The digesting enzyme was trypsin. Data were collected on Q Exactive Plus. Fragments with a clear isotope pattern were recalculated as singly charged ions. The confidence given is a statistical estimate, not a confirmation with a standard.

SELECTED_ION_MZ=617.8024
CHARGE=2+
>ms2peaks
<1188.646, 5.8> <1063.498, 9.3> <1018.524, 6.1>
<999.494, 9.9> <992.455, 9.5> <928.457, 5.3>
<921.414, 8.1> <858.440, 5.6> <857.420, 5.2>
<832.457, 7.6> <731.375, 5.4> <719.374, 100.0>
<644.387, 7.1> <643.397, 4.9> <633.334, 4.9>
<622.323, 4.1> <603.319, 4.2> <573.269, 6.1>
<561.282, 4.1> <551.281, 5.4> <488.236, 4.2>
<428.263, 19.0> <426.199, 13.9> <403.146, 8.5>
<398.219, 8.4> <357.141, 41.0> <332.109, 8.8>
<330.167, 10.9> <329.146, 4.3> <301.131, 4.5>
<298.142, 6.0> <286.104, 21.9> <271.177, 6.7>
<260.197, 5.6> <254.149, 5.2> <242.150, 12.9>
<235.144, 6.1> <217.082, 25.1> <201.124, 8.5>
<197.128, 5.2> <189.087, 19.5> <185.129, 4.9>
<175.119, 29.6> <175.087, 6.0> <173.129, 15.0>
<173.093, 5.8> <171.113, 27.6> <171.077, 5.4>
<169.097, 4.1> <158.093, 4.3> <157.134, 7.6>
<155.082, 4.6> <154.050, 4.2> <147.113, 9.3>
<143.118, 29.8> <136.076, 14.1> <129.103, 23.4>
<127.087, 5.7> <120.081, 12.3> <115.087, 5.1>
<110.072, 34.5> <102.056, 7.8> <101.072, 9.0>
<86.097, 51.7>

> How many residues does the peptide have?
A total of 11 residues.

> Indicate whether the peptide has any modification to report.
Yes, the peptide bears formylation on S3.

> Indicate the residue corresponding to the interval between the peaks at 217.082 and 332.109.
The residue matching the gap of 115.027 is serine (S) with formylation, residue mass 115.027.

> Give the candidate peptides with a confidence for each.
SES(+27.99)AIPAEQFK [very likely, 85%]

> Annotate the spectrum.
86.10	imm L/I
101.07	imm Q
102.06	imm E
120.08	imm F
129.10	y1-H2O
147.11	y1
189.09	a2
217.08	b2
298.14	internal PAE
329.15	internal AEQ
332.11	b3
403.15	b4
426.20	internal PAEQ
551.28	y4
573.27	internal PAEQF
622.32	y5
719.37	y6
832.46	y7
1018.52	y9